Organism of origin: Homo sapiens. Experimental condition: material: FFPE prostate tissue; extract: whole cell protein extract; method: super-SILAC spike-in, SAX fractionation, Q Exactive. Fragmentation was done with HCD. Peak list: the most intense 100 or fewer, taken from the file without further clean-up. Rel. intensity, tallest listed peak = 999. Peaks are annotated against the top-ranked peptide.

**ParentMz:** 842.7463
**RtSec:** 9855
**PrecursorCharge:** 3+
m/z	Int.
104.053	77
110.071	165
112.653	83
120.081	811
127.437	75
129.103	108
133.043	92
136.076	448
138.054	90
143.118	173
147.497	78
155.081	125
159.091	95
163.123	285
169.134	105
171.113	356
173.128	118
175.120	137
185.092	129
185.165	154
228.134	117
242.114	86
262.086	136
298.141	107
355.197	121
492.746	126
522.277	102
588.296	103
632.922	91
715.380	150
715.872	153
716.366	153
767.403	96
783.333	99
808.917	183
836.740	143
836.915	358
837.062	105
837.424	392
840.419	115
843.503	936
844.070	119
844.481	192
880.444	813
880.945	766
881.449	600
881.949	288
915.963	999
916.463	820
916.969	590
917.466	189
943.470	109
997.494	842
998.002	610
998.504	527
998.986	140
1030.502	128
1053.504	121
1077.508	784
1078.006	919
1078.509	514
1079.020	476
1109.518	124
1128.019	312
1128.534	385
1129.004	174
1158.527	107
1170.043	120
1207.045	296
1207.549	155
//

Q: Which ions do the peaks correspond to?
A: 175.120 (y1), 522.277 (y8^2), 715.380 (y12^2), 836.915 (y14^2), 880.444 (y15^2), 915.963 (y16^2), 997.494 (y17^2), 1077.508 (y18^2), 171.113 (b2), 1128.019 (b20^2), 1170.043 (y20-17^2), 355.197 (b4-18), 143.118 (a2), 836.740 (parent-18^3), 837.062 (parent-17^3), 262.086 (int. TC[Carbamidomethyl]), 120.081 (imm F), 133.043 (imm C(cam)), 136.076 (imm Y), 159.091 (imm W), 837.424 (y14^2 13C), 880.945 (y15^2 13C), 881.449 (y15^2 13C2), 881.949 (y15^2 13C3), 916.463 (y16^2 13C), 916.969 (y16^2 13C2), 917.466 (y16^2 13C3), 998.002 (y17^2 13C), 998.504 (y17^2 13C2), 1078.006 (y18^2 13C), 1078.509 (y18^2 13C2)

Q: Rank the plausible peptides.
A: LGTTC[Carbamidomethyl]YASGWGSIEPEEFLRPR
Reliability: firm

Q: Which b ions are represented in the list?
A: b2 and b20.

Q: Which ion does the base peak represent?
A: The peak at m/z 915.963 is y16^2: the last 16 residues (ASGWGSIEPEEFLRPR), charge 2+.

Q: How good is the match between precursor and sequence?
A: Computed m/z 842.7409, giving +6.4 ppm error.